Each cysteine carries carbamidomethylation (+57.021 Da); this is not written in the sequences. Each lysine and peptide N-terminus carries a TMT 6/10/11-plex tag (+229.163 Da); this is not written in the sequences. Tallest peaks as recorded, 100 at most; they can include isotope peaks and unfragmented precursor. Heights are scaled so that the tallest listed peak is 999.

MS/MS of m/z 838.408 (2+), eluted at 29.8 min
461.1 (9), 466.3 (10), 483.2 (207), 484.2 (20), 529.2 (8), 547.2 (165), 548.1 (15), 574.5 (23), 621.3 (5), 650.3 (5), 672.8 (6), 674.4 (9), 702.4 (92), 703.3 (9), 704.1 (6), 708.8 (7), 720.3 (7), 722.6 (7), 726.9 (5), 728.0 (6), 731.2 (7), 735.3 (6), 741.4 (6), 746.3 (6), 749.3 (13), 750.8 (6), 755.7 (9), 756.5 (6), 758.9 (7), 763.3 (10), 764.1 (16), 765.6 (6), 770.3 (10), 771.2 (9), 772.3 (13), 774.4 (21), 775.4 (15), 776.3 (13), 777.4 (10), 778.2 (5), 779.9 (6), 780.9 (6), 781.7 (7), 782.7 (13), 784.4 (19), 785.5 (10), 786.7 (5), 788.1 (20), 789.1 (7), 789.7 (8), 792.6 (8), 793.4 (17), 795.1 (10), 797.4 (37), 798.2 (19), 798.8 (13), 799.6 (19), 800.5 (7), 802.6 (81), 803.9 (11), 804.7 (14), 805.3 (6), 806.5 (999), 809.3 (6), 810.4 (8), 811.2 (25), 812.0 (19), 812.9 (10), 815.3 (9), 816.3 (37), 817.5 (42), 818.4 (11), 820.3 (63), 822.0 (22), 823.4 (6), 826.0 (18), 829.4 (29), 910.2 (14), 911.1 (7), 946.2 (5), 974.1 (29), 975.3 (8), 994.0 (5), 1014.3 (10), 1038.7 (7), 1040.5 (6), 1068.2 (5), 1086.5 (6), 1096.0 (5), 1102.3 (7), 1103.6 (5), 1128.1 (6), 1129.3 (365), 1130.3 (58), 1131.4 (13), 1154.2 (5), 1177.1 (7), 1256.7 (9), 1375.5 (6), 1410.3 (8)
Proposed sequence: ACLQPSQDPQM(ox)R (highly likely, 90%)
Molecular formula: C65[13C]4H115N20[15N]O23S2; Monoisotopic mass: 1674.8021 Da; Bond coverage: 3 of 11; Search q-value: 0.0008; Protein match: Dynein axonemal assembly factor 5 (DNAAF5, Q86Y56); Species: Homo sapiens
Peaks accounted for: {"547.2": "y_4", "548.1": "y_4 M+1", "574.5": "b_3", "702.4": "b_4", "703.3": "b_4 M+1", "829.4": "p-H2O²⁺", "1129.3": "b_8", "1130.3": "b_8 M+1"}

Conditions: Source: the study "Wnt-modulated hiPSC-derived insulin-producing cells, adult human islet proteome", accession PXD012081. The origin of the sample is Homo sapiens. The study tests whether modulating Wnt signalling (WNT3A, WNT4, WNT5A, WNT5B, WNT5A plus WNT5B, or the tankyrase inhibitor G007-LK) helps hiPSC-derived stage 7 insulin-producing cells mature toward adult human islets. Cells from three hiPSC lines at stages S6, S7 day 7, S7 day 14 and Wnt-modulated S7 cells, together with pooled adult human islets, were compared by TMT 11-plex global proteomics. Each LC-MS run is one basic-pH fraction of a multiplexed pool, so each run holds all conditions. Experimental condition: run type: fraction series; material: hiPSC-derived pancreatic endocrine cells and adult pancreatic islets (mixed in TMT pool); extract: basic pH reversed-phase peptide fraction. The proteins had been digested by trypsin. Acquisition: CID on Orbitrap Fusion. The fragment scans are low resolution (about ±0.5 m/z).